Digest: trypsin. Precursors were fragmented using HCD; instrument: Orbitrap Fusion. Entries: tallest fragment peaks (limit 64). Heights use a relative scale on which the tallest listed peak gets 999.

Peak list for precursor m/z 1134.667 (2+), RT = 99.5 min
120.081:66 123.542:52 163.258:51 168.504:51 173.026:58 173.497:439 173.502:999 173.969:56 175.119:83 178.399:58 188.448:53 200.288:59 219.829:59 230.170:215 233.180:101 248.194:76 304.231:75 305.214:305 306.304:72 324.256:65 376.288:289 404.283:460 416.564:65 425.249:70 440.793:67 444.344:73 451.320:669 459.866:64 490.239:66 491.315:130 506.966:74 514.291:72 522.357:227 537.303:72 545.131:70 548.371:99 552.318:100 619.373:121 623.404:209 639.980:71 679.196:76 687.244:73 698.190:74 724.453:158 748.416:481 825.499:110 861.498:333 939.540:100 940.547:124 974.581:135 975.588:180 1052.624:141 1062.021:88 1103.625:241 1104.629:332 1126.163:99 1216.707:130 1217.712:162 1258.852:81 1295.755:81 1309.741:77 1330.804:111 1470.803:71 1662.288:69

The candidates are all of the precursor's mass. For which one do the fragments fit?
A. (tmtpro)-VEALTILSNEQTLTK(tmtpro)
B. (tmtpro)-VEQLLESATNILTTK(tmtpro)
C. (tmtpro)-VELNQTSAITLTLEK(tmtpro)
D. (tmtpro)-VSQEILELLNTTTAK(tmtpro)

Option D, (tmtpro)-VSQEILELLNTTTAK(tmtpro). Matched b and y fragment ions: 2 for A, 3 for B, 2 for C and 15 for D.

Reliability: near certain, 99%
Peaks accounted for: 451.320: y1, 522.357: y2, 623.404: y3, 724.453: y4, 825.499: y5, 939.540: y6, 1052.624: y7, 404.283: b1, 491.315: b2, 619.373: b3, 748.416: b4, 861.498: b5, 974.581: b6, 1103.625: b7, 1216.707: b8, 376.288: a1, 1126.163: precursor-NH3++, 305.214: cleaved tag, 1104.629: b7 isotope, 1217.712: b8 isotope